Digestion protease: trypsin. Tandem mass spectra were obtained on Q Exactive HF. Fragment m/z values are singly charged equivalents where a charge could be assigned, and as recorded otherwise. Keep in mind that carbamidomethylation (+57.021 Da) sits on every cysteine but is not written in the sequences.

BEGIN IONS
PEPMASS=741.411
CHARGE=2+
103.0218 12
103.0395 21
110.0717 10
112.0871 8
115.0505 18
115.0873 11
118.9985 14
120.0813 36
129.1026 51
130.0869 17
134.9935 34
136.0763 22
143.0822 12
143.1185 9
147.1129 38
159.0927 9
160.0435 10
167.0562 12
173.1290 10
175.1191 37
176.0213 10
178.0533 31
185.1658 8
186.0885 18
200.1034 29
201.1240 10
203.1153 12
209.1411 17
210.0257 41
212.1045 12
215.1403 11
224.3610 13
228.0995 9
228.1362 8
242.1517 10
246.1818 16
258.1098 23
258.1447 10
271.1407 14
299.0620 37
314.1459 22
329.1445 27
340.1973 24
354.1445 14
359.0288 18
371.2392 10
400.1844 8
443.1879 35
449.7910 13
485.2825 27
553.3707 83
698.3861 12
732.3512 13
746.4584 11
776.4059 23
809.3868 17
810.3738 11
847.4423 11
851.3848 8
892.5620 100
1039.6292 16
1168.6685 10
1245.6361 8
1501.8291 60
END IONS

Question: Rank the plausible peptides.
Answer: {"(carb)-AAQEFPNKPPLVK": 0.85, "something else": 0.15}

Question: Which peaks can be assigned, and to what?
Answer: [(147.1129, "y1+"), (246.1818, "y2+"), (553.3707, "y5+"), (892.5620, "y8+"), (1039.6292, "y9+"), (1168.6685, "y10+"), (115.0505, "b1+"), (186.0885, "b2+"), (314.1459, "b3+"), (443.1879, "b4+"), (129.1026, "y1-H2O+"), (130.0869, "y1-NH3+"), (329.1445, "internal AQE"), (340.1973, "internal PNK"), (120.0813, "imm. F")]

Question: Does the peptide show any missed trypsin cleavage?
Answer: Zero missed sites.

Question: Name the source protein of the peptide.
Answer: Transcription elongation factor SPT6 (SPT6, P23615, Saccharomyces cerevisiae), residues 863 to 875.

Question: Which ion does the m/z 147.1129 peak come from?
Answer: m/z: 147.1129 | Ion: y1+ | Description: the last residue (K), charge 1+